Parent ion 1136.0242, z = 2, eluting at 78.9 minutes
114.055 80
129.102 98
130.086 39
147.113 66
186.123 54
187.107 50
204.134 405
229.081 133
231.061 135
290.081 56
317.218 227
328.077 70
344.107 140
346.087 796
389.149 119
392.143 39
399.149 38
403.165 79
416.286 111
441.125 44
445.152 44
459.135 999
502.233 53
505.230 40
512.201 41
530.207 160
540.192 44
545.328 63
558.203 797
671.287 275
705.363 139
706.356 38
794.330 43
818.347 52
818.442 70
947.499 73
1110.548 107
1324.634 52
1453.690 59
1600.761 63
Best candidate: (+42.01)-ADDDVLFEDVYELC(+57.02)EVIGK
Certainty: 99%
Close rivals: none
Mods: acetylation on the N-terminus and carbamidomethylation on C14
Calculated monoisotopic mass: 2270.0300 Da
Cleavages seen: 16 of 18
Protein's organism: Homo sapiens
Measured neutral mass: 2270.034 Da
Order not fixed by the main ion series: D9-V10, Y11-E12
Fragment matches: 114.06: b1, 129.10: y1-H2O, 130.09: y1-NH3, 147.11: y1, 186.12: y2-H2O, 187.11: y2-NH3, 204.13: y2, 229.08: b2, 231.06: int(DD), 290.08: int(C(+57.02)E), 317.22: y3, 344.11: b3, 346.09: int(DDD), 389.15: int(C(+57.02)EV), 392.14: int(FED), 403.17: int(ELC(+57.02)), 416.29: y4, 441.13: b4-H2O, 445.15: int(DDDV), 459.14: b4, 502.23: int(LC(+57.02)EV), 505.23: int(LFED), 530.21: a5, 540.19: b5-H2O, 545.33: y5, 558.20: b5, 671.29: b6, 705.36: y6, 818.44: y7, 1110.55: y9, 1324.63: y11, 1453.69: y12, 1600.76: y13

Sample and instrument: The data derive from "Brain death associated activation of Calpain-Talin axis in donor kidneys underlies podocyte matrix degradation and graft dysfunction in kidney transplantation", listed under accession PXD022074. This one is from Homo sapiens. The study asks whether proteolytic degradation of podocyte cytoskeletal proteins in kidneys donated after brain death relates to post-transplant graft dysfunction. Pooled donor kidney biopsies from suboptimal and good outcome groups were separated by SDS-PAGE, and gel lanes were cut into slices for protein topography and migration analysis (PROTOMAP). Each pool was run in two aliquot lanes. Recorded for this sample: run type: fraction series; material: kidney cortex biopsy, pooled; fraction: gel slice 07. Protease: trypsin. What were the spectra measured on? Q Exactive HF.